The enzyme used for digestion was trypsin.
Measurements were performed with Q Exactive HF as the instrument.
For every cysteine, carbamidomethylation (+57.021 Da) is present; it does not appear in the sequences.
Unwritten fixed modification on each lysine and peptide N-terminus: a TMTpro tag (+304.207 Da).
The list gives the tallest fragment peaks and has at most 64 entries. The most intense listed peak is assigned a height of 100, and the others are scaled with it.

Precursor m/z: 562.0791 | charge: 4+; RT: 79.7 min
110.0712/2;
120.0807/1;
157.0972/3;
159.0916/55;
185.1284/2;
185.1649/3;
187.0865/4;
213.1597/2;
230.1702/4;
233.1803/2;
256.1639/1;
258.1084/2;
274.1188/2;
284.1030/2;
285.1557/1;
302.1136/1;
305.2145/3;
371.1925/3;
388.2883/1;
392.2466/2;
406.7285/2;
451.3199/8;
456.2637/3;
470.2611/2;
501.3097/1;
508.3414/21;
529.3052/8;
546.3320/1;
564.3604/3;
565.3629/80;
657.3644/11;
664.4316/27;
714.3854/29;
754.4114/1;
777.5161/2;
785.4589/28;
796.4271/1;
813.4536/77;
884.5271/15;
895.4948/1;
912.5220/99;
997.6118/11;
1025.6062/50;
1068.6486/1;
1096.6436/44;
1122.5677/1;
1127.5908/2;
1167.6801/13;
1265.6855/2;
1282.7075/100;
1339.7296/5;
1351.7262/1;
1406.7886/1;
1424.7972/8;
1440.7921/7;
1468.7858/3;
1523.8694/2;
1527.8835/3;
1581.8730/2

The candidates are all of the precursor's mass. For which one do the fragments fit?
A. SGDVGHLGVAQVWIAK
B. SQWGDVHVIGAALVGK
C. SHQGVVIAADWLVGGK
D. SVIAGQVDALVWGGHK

Option: C; peptide: SHQGVVIAADWLVGGK.

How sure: high
Identified fragments:
mz,ion
110.0712,imm. H
157.0972,internal-GV
159.0916,imm. W
185.1284,internal-IA
185.1649,internal-VI-CO
213.1597,internal-VI
256.1639,internal-GVV
258.1084,internal-AAD
274.1188,internal-DW-CO
285.1557,internal-QGV
302.1136,internal-DW
305.2145,tag ion
371.1925,internal-IAAD
392.2466,b1
451.3199,y1
456.2637,internal-WLVG
501.3097,a2
508.3414,y2
529.3052,b2
565.3629,y3
657.3644,b3
664.4316,y4
714.3854,b4
777.5161,y5
785.4589,a5
796.4271,b5-NH3
813.4536,b5
884.5271,a6
895.4948,b6-NH3
912.5220,b6
997.6118,a7
1025.6062,b7
1068.6486,a8
1096.6436,b8
1167.6801,b9
1265.6855,b10-NH3
1282.7075,b10
1440.7921,a11
1468.7858,b11
1581.8730,b12